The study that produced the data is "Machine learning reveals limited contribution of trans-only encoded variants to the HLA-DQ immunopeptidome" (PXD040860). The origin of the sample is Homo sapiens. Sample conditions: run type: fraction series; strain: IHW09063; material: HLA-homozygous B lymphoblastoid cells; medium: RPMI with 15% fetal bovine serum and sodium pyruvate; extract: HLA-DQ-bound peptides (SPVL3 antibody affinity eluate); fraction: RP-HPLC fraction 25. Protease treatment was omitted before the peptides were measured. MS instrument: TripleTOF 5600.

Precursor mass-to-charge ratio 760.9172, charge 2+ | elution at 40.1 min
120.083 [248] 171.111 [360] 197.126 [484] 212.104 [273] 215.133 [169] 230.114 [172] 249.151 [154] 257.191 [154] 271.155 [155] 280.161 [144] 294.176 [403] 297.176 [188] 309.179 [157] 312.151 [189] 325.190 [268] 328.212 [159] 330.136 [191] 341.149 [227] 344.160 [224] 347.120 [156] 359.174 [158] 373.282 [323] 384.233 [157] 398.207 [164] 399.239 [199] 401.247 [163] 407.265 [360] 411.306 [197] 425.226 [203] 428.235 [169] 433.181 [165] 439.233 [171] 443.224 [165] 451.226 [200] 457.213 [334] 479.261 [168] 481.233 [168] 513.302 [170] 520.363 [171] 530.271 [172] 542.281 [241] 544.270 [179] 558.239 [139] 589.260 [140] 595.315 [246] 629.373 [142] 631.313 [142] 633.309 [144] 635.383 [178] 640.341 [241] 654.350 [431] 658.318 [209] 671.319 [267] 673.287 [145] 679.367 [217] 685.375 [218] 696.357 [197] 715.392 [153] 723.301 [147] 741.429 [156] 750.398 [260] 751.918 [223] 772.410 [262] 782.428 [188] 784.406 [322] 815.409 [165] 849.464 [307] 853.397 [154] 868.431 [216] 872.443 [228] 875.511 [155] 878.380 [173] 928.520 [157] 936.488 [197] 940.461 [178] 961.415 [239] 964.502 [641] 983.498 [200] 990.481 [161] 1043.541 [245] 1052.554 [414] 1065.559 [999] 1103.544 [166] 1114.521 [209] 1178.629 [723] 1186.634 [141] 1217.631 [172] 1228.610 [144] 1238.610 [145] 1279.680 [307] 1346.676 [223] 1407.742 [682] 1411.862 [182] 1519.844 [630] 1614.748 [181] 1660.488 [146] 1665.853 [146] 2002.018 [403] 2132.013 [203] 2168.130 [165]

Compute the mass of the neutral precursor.
1519.820 Da [(m/z − 1.00728) × 2].

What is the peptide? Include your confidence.
IGATLTDVDDLIFK (prob. 99%)

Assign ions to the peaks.
y2 294.176
y3 407.265
y4 520.363
y5 635.383
y6 750.398
y7 849.464
y7^2 425.226
y8 964.502
y9 1065.559
y10 1178.629
y11 1279.680
y11^2 640.341
y13 1407.742
b2 171.111
b11 1114.521
y11-H2O^2 631.313
b4-H2O 325.190
b7-H2O 654.350
b9-H2O 868.431
b10-H2O 983.498
precursor-H2O^2 751.918
internal GAT-H2O 212.104
internal GAT 230.114
F immonium 120.083

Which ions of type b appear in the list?
b2 and b11.